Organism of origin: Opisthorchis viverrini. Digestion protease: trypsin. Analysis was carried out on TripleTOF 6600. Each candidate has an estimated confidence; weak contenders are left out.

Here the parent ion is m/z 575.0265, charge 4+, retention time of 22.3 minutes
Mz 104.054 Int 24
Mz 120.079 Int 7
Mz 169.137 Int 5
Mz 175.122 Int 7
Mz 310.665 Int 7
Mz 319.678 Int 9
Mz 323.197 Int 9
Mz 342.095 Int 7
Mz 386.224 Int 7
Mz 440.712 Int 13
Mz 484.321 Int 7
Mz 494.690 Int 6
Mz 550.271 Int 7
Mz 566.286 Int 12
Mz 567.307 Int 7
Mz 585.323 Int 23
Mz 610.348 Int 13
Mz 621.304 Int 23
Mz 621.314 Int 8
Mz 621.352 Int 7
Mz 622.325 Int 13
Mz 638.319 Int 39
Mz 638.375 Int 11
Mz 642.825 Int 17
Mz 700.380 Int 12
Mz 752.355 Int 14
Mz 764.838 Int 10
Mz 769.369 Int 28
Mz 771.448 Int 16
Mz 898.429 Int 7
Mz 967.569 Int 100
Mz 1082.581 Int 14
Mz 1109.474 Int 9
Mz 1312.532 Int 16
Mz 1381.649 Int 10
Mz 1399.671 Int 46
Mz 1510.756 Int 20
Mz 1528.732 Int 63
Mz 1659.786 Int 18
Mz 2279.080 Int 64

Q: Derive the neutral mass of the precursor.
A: Neutral mass = 4 × (m/z − 1.00728) = 2296.077 Da.

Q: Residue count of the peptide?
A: A total of 20 residues.

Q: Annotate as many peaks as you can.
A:
y1 +R	175.122
y6	771.448
y6++	386.224
y8 +PV	967.569
y8+++	323.197
y9 +D	1082.581
y10++ +S	585.323
y11++ +D	642.825
y12 +D	1399.671
y13 +E	1528.732
y14 +M	1659.786
b5	567.307
b6++ +A	319.678
b7 +M	769.369
b8 +E	898.429
y12-H2O	1381.649
b5-NH3	550.271
b6-NH3	621.314
b6-H2O++	310.665
b7-NH3	752.355
b8-H2O++	440.712
b12-H2O	1312.532
immonium M	104.054

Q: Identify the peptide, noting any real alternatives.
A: QARPNAMEDDSDPVPEITRR
Conf.: 99%
Next best: n/a

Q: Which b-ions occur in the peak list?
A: b5, b6, b7 and b8.